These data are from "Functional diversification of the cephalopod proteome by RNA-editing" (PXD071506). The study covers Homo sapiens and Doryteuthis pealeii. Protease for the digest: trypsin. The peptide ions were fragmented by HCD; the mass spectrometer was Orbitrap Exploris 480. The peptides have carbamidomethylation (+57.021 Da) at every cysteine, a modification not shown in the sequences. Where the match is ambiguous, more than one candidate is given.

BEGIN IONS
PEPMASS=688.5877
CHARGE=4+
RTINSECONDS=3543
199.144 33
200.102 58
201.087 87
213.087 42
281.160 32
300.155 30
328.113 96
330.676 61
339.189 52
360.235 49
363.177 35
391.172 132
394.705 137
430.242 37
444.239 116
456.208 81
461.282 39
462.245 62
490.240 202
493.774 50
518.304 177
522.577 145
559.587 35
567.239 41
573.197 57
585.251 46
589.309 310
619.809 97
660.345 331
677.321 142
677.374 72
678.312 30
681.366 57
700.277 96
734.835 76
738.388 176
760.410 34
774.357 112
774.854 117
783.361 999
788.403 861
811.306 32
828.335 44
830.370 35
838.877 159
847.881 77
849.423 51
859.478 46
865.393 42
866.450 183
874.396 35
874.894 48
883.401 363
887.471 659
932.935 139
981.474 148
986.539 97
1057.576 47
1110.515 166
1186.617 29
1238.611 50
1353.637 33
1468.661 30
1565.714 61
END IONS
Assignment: (-17.03)-QAAHVVAQVVAEPDDKEDQGYGTGKR 0.99
Molecular formula: C117H183N35O42; Theoretical neutral mass: 2750.3260 Da; Error: -1.6 ppm; Share of listed intensity explained: 94%; Bonds covered: 20 of 25; Neutral mass: 2750.322 Da; Residues the ladder does not order: Q1-H4, G24-R26
Fragment matches: {"360.24": "y3", "461.28": "y4", "518.30": "y5", "681.37": "y6", "738.39": "y7", "866.45": "y8", "981.47": "y9", "1110.52": "y10", "1238.61": "y11", "619.81": "y11 2+", "1353.64": "y12", "677.32": "y12 2+", "1468.66": "y13", "734.84": "y13 2+", "1565.71": "y14", "783.36": "y14 2+", "522.58": "y14 3+", "847.88": "y15 2+", "883.40": "y16 2+", "932.94": "y17 2+", "391.17": "b4", "490.24": "b5", "589.31": "b6", "660.35": "b7", "330.68": "b7 2+", "788.40": "b8", "394.71": "b8 2+", "887.47": "b9", "444.24": "b9 2+", "986.54": "b10", "493.77": "b10 2+", "1057.58": "b11", "1186.62": "b12", "849.42": "y8-NH3", "774.36": "y14-H2O 2+", "774.85": "y14-NH3 2+", "838.88": "y15-H2O 2+", "874.40": "y16-H2O 2+", "874.89": "y16-NH3 2+", "363.18": "a4", "462.25": "a5", "760.41": "a8", "859.48": "a9", "199.14": "internal VV", "200.10": "internal AQ", "201.09": "internal AE", "213.09": "internal PD", "300.16": "internal VAE", "328.11": "internal PDD", "456.21": "internal PDDK", "585.25": "internal PDDKE", "700.28": "internal PDDKED"}